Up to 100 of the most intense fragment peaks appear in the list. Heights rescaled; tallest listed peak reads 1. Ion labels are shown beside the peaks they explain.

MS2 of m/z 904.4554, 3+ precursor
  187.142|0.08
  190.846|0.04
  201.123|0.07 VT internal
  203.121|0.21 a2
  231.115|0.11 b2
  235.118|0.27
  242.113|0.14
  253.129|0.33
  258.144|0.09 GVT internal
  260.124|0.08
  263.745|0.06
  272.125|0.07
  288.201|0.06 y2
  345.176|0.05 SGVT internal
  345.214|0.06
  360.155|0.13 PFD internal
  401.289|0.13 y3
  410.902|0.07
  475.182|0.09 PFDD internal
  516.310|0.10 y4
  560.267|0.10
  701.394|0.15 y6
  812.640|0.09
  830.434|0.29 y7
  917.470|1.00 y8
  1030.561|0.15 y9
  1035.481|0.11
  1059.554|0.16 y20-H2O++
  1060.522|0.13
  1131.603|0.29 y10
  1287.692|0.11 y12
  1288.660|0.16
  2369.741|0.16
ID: VMTPFDDLVTAFSGVTLSEANDLLR
Confidence in the match: high
Error: -3.0 ppm; Matched intensity: 62%; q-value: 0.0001; Source protein: Inosine-5'-monophosphate dehydrogenase (G4V9I5); Taxon: Schistosoma mansoni; Order not shown by the fragments: V1-M2, T3-S13, G14-V15, A20-N21, L24-R25

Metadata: The sample material stems from Schistosoma mansoni. Enzyme used for proteolysis: trypsin.